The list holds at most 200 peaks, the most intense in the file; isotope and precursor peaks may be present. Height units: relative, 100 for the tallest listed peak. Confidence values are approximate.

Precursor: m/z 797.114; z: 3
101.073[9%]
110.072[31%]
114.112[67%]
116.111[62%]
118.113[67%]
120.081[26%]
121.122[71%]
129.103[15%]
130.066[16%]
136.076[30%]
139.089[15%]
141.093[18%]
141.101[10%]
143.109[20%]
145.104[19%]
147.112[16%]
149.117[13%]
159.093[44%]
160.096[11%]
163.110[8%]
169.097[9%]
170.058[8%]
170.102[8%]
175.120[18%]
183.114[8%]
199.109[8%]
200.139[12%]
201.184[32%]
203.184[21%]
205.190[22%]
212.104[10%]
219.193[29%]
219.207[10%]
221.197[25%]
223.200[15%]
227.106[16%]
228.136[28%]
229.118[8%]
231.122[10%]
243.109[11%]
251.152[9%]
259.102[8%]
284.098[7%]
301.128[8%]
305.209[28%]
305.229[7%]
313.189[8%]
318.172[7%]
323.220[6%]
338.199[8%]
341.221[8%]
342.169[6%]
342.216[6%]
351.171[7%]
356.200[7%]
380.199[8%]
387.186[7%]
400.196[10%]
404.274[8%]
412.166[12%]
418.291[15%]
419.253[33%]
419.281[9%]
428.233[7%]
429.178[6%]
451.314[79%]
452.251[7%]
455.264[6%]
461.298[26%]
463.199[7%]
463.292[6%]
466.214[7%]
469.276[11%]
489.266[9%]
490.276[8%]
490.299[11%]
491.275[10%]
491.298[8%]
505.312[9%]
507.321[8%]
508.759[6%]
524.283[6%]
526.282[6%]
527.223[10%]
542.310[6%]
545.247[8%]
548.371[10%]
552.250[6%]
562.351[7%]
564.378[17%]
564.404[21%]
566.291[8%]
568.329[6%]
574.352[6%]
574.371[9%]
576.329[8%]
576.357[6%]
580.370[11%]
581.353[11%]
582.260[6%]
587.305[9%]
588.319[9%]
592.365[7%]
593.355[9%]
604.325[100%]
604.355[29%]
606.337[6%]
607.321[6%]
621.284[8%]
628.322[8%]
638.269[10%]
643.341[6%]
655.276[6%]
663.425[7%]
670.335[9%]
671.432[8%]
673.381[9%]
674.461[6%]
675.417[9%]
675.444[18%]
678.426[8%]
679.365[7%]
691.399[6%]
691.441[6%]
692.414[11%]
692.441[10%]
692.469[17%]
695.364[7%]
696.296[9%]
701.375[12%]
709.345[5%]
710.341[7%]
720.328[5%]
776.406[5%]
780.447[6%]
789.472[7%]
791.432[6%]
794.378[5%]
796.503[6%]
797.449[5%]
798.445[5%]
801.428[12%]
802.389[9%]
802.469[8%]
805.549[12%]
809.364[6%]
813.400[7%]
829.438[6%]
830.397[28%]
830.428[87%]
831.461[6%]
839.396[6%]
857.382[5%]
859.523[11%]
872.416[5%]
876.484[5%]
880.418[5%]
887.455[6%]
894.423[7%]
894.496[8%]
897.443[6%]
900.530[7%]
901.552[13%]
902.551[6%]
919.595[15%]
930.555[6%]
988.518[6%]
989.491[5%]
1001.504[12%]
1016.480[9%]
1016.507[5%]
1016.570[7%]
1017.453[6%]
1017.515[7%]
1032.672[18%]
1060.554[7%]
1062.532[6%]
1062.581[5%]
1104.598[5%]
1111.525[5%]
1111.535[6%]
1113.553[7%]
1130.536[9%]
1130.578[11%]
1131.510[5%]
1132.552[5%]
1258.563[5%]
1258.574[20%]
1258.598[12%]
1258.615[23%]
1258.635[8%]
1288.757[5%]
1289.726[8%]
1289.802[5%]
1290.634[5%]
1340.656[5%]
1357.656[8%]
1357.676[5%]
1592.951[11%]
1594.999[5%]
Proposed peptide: [iTRAQ8plex]-NANPEWNQVINLQIK[iTRAQ8plex]
Match probability: 0.99
Molecular formula: C93[13C]14H173N29[15N]2O30 | Monoisotopic mass: 2388.3375 Da | Intensity explained: 34% | Cleavages seen: 14 of 14 | Protein's organism: Felis catus | Residues whose order the peaks leave open: none
Fragment assignments: 451.314 is y1, 564.404 is y2, 692.469 is y3, 805.549 is y4, 919.595 is y5, 1032.672 is y6, 780.447 is y10++, 419.253 is b1, 490.299 is b2, 604.325 is b3, 701.375 is b4, 830.428 is b5, 1016.507 is b6, 1130.536 is b7, 1258.615 is b8, 1357.656 is b9, 675.444 is y3-NH3, 587.305 is b3-NH3, 813.400 is b5-NH3, 1340.656 is b9-NH3, 576.329 is a3, 988.518 is a6, 791.432 is precursor-NH3+++, 469.276 is internal-INLQ, 527.223 is internal-NPEW, 159.093 is Imm-W, 114.112 is tag reporter, 116.111 is tag reporter, 118.113 is tag reporter, 121.122 is tag reporter, 160.096 is Imm-W 13C, 491.298 is b2 13C

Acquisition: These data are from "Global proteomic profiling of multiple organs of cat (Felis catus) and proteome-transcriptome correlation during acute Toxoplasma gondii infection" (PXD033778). This sample is of Felis catus origin. Sample conditions: time: 7 days post-infection. Cleaved with trypsin. The measurements were made on TripleTOF 5600.